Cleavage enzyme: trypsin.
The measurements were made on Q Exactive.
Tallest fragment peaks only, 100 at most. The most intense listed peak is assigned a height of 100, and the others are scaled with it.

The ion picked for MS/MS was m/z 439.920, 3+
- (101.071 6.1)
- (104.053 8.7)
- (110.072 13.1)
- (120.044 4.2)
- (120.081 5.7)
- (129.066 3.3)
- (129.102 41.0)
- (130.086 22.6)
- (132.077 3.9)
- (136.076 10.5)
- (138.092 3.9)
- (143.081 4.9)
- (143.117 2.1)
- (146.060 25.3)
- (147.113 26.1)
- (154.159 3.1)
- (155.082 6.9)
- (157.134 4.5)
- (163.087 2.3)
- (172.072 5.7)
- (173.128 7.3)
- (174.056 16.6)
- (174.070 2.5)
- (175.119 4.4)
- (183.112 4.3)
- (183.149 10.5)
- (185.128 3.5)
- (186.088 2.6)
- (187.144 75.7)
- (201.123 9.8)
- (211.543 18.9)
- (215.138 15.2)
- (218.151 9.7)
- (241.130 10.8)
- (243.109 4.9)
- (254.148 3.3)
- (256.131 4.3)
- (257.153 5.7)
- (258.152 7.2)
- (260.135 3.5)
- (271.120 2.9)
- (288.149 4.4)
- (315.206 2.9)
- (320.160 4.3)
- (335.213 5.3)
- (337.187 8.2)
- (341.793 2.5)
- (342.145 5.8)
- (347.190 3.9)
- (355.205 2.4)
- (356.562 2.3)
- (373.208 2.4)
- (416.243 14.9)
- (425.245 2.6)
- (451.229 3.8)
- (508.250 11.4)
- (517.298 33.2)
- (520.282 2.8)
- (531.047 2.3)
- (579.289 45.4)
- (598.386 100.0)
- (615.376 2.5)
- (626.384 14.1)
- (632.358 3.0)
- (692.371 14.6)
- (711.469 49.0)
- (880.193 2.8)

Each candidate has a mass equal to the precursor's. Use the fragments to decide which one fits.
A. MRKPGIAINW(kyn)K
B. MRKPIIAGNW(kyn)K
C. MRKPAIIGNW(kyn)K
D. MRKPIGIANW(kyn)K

Best fit: B
In terms of matched b and y ions, the counts are 6 for A, 10 for B, 7 for C and 8 for D.

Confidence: probable, 90%
Fragment matches:
y1+: 147.113
y2+: 337.187
y3+: 451.229
y4+: 508.250
y5+: 579.289
y6+: 692.371
b2+: 288.149
b3+: 416.243
b4++: 257.153
b5+: 626.384
y1-H2O+: 129.102
y1-NH3+: 130.086
y2-NH3+: 320.160
b2-NH3+: 271.120
a5+: 598.386
AGN internal: 243.109
immonium M: 104.053